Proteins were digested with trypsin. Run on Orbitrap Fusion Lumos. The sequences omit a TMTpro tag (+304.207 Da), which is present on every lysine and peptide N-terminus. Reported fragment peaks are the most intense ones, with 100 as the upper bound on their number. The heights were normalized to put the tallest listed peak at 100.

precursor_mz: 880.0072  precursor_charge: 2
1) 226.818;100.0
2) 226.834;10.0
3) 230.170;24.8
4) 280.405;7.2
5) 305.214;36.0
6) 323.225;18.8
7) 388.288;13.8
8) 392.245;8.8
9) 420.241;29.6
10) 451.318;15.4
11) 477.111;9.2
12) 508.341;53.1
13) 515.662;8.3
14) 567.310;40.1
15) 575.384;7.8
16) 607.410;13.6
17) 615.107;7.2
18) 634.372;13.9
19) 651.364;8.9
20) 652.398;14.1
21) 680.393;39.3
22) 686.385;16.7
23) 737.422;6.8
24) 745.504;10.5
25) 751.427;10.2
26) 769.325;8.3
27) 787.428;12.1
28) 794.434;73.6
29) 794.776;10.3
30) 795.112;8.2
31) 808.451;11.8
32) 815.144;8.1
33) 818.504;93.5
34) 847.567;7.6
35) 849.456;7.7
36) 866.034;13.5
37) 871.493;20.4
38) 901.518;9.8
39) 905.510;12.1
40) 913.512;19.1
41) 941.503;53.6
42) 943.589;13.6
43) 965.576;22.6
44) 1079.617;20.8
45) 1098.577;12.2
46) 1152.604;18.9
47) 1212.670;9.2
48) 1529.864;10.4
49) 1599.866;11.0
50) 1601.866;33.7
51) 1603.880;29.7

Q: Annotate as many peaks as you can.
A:
- cleaved tag, 305.21
- a1, 392.25
- b1, 420.24
- y1, 451.32
- y2, 508.34
- b2, 567.31
- y3, 607.41
- a3, 652.40
- b3, 680.39
- b4, 794.43
- y5, 818.50
- p-NH3 2+, 871.49
- a5, 913.51
- b5, 941.50
- y6, 965.58
- y7, 1079.62
- b7, 1152.60

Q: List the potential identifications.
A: DFINFPNVGK
ID confidence: confident, 99%